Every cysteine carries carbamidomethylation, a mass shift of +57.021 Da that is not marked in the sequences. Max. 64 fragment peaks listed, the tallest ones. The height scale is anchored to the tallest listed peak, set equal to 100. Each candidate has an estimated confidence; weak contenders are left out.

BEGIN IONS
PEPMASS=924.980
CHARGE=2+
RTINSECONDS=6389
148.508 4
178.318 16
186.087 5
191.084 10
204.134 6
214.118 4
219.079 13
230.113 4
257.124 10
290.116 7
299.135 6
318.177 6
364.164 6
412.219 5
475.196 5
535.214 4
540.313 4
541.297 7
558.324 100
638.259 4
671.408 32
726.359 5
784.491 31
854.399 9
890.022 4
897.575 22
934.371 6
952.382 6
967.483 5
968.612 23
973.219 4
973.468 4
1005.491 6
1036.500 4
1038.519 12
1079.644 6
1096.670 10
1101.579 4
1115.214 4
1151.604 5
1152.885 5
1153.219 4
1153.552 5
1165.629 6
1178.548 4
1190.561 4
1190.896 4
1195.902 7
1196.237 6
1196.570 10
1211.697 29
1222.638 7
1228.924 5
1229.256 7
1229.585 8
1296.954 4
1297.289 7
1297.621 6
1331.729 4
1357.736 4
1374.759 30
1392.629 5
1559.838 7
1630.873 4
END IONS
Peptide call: AM(ox)AGQYDQAILLPNSLK
Match confidence: good
Alternative assignments: SMAGQYDQAILLPNSLK (speculative)
The fragments do not clearly separate these candidates.
Modified residues: oxidation on M2
Molecular formula: C81H133N21O26S
Calculated monoisotopic mass: 1847.9451 Da
Intensity explained: 65%
Neutral mass: 1847.945 Da
Residues the ladder does not order: A1-M2, G4-Q5, P13-K17
Interpreted peaks, assuming the first: 558.324 y5 | 671.408 y6 | 784.491 y7 | 1374.759 y12 | 1211.697 y11 | 968.612 y9 | 897.575 y8 | 219.079 b2 | 257.124 int(AGQ) | 1096.670 y10 | 191.084 a2 | 290.116 b3 | 1559.838 y14 | 541.297 y5-NH3 | 952.382 b9 | 934.371 b9-H2O | 1079.644 y10-NH3 | 299.135 int(PNS) | 412.219 int(LPNS) | 186.087 int(GQ) | 475.196 b5 | 540.313 y5-H2O | 1178.548 b11 | 638.259 b6 | 1630.873 y15 | 535.214 int(QYDQ) | 1357.736 y12-NH3

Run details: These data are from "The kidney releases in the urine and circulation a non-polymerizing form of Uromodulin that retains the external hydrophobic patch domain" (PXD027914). Protease used: trypsin. Dissociation method: HCD.